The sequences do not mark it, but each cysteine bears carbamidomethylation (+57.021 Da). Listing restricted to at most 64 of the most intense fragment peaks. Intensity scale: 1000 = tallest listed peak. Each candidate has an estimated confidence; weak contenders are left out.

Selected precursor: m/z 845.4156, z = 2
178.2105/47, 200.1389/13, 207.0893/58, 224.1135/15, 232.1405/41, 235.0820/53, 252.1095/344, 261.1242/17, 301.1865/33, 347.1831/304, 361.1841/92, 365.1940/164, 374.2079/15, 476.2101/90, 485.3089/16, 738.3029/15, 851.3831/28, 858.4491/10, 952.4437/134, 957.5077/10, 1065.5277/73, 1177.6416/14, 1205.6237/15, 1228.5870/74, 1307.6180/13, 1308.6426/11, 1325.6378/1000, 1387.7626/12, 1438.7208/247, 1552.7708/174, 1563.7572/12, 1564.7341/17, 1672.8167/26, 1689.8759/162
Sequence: HNLPYITIFDDEGR - confident, 99%
Modified residues: none; Molecular formula: C76H112N20O24; Protein match: Valine--tRNA ligase (LOC113491923, A0A7E5V9I1); Taxon: Trichoplusia ni; Measured neutral mass: 1688.817 Da; Order not fixed by the main ion series: F9-D10, G13-R14
Annotated peaks:
| m/z | ion |
|---|---|
| 232.1405 | y(2) |
| 361.1841 | y(3) |
| 476.2101 | y(4) |
| 738.3029 | y(6) |
| 851.3831 | y(7) |
| 952.4437 | y(8) |
| 1065.5277 | y(9) |
| 1228.5870 | y(10) |
| 1325.6378 | y(11) |
| 1438.7208 | y(12) |
| 1552.7708 | y(13) |
| 252.1095 | b(2) |
| 365.1940 | b(3) |
| 1307.6180 | y(11)-H2O |
| 235.0820 | b(2)-NH3 |
| 347.1831 | b(3)-H2O |
| 224.1135 | a(2) |
| 261.1242 | int. PY |
| 374.2079 | int. LPY |

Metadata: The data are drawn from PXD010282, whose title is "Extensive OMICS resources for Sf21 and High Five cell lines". The study covers Spodoptera frugiperda and Trichoplusia ni. Proteolysis: trypsin. Where isotope peaks gave a fragment's charge, it was converted to its singly charged m/z.